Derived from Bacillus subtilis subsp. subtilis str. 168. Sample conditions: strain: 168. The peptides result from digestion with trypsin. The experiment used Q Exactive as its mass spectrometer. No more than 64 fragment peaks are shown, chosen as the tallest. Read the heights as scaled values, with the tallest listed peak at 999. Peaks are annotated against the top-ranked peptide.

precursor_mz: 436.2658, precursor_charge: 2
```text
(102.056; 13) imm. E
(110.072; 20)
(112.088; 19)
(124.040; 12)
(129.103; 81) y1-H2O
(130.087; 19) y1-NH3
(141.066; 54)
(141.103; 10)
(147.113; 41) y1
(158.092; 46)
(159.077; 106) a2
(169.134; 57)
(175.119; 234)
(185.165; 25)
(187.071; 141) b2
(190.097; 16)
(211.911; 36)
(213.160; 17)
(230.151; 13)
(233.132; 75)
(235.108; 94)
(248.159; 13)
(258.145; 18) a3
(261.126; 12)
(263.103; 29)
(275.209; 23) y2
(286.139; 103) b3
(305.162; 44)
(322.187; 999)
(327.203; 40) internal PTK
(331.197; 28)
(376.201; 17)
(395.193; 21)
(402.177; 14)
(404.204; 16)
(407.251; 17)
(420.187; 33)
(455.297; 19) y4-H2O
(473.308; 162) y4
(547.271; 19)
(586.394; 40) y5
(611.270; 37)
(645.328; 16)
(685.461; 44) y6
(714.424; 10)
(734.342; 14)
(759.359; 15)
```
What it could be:
* GEVLPTKK, very strong
Molecular formula: C39H70N10O12 | Calculated mass: 870.5175 Da | Precursor mass error: -0.5 ppm | Intensity explained: 29% | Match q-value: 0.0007 | From protein: Small ribosomal subunit protein uS3 (rpsC, P21465) | Location: 204-211 | Species: Bacillus subtilis